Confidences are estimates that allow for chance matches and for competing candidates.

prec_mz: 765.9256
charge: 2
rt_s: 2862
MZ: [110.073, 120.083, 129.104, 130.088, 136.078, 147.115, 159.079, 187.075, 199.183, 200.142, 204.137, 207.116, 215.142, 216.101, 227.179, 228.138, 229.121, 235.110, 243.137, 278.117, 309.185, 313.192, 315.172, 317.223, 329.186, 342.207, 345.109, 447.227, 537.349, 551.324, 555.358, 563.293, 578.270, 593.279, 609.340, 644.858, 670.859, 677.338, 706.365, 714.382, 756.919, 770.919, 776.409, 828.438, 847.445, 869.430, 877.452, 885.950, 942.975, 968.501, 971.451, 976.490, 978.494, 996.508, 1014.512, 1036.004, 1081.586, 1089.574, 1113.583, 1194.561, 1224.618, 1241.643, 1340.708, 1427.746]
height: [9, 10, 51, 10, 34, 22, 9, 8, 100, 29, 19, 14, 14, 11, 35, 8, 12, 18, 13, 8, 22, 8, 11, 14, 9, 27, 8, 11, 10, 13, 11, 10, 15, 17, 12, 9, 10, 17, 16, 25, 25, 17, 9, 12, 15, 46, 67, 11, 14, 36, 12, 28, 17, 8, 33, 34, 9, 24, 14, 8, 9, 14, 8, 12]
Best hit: ELAKLEAVVMNEGK
Conf.: near certain, 99%
Modifications: none; Calculated monoisotopic mass: 1529.8123 Da; Intensity explained: 27%; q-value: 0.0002; Measured neutral mass: 1529.837 Da; Order taken from the database: E1-L2, N11-E12
Peak labels:
y1-H2O	129.104
y9	976.490
parent-H2O++	756.919
y10	1089.574
y1	147.115
y2	204.137
y6	677.338
y8	847.445
y5	578.270
a2	215.142
b2	243.137
y11++	609.340
y4	447.227
b5	555.358
y3-H2O	315.172
b5-H2O	537.349
y1-NH3	130.088
y7	776.409
y12++	644.858
Probably co-isolated: ILDANDDLSVQVHPNDAYGLK (3+, m/z 766.40): b2 227.179, y3 317.223, b3 342.207, y5 551.324, y8 877.452, y9 1014.512, y10 1113.583, y11 1241.643, y12 1340.708, y13 1427.746

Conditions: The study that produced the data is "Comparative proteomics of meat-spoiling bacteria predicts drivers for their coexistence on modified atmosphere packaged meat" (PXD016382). Experimental condition: material: bacterial cells; medium: meat simulation medium; time: exponential growth phase. Proteins were proteolysed with trypsin. The mass spectrometer used was Q Exactive HF-X, with HCD as the fragmentation method.